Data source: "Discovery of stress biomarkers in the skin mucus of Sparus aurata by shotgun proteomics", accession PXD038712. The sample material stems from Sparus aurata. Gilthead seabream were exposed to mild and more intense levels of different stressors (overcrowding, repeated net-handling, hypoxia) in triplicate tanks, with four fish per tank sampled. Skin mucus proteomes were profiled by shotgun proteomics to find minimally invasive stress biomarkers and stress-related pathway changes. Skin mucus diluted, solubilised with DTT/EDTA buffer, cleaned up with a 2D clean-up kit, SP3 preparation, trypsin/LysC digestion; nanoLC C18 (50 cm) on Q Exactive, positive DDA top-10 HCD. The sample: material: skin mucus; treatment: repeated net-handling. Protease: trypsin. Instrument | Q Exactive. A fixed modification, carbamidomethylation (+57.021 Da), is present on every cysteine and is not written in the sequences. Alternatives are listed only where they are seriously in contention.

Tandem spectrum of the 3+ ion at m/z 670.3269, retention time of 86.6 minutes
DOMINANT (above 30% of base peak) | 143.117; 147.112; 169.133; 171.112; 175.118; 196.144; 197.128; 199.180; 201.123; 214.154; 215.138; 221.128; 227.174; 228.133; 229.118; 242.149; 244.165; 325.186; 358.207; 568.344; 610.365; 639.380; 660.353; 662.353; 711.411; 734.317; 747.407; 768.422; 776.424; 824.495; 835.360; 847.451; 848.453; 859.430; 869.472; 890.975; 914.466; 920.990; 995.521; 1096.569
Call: LIITTGESEGPHDEHAFR
Certainty: about even
Measured neutral mass: 2007.959 Da
Fragment assignments:
175.118	y1
199.180	a2
227.174	b2
734.317	y13 2+
835.360	y15 2+